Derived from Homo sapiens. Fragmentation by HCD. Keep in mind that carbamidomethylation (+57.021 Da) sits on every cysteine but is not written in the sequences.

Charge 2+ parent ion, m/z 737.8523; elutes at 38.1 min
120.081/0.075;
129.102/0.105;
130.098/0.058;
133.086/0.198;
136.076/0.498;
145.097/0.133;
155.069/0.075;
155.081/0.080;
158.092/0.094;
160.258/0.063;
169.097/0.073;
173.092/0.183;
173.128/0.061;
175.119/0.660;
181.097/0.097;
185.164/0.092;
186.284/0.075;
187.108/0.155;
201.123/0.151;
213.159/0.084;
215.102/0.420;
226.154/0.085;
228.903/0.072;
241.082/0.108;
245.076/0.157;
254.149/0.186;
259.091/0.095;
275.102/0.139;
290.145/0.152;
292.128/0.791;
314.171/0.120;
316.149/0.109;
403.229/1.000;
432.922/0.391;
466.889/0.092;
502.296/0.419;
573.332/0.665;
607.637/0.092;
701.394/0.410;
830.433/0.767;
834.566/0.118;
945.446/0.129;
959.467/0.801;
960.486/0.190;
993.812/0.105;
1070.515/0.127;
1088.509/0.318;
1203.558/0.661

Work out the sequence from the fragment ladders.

Neutral precursor mass: 1473.690 Da, from m/z 737.8523 at charge 2+.

y series, reading in from the C-terminus, initial value water plus a proton (19.018):
y1 175.119: +156.101 = R
y2 290.145: +115.026 = D
y3 403.229: +113.084 = L/I
y4 502.296: +99.067 = V
y5 573.332: +71.036 = A
y6 701.394: +128.062 = Q
y7 830.433: +129.039 = E
y8 959.467: +129.034 = E
y9 1088.509: +129.042 = E
From the last y ion up to MH+: 386.19 = a gap that this step does not resolve

That gives (386.19 Da)EEEQAVLDR; these steps do not settle the rest. Each L may be isoleucine.

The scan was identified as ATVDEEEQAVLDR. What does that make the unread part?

386.19: ATVD, 386.180 by calculation
Whole peptide: calculated 1473.695 Da, measured 1473.690.

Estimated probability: 0.99
Ion assignments:
- 403.229: y3
- 959.467: y8
- 830.433: y7
- 573.332: y5
- 1203.558: y10
- 175.119: y1
- 215.102: int(VD)
- 502.296: y4
- 701.394: y6
- 1088.509: y9
- 254.149: b3-H2O
- 173.092: b2
- 245.076: int(DE)
- 187.108: int(VD-CO)
- 290.145: y2
- 201.123: int(TV)
- 145.097: a2
- 1070.515: y9-H2O
- 316.149: int(TVD)
- 241.082: int(EE-H2O)
- 259.091: int(EE)
- 158.092: y1-NH3
- 185.164: int(VL-CO)
- 213.159: int(VL)
- 155.081: b2-H2O
- 173.128: int(TV-CO)